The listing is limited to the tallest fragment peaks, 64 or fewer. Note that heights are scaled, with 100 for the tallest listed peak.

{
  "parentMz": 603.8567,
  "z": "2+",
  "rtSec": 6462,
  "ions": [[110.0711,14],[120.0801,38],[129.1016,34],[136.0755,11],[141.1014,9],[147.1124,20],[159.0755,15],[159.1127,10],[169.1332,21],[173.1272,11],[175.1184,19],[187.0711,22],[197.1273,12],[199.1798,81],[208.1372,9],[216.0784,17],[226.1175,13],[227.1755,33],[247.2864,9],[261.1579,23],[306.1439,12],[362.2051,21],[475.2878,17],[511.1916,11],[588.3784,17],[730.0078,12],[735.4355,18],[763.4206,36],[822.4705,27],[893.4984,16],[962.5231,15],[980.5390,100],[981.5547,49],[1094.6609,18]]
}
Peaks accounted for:
- y1, 147.1124
- y3, 261.1579
- y4, 362.2051
- y5, 475.2878
- y6, 588.3784
- y7, 735.4355
- y8, 822.4705
- y9, 893.4984
- y10, 980.5390
- b2, 227.1755
- y1-H2O, 129.1016
- y10-H2O, 962.5231
- a2, 199.1798
- int. SA, 159.0755
- int. ASF, 306.1439
- immonium F, 120.0801
Top hit: LLSASFLLTGGK
P(correct): 99%
Also possible: none in contention
PTMs: none
Chemical formula: C56H95N13O16
Monoisotopic mass: 1205.7020 Da
Precursor mass error: -2.6 ppm
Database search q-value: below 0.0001
Protein: Huntingtin (HTT, P42858)
Position in protein: 687-698
Organism: Homo sapiens
Precursor neutral mass: 1205.699 Da

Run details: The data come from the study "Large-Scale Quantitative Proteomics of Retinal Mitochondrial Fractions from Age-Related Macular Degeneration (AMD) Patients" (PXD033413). Sample origin: Homo sapiens. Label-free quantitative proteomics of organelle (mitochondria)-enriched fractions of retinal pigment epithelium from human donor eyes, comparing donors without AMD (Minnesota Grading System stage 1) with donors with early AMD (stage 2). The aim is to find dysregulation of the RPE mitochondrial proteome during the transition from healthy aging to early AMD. Recorded for this sample: material: retinal pigment epithelium, organelle-enriched fraction; clinical group: early AMD (Minnesota Grading System stage 2). Protease used: trypsin. Mass spectrometer used: Orbitrap Fusion Lumos.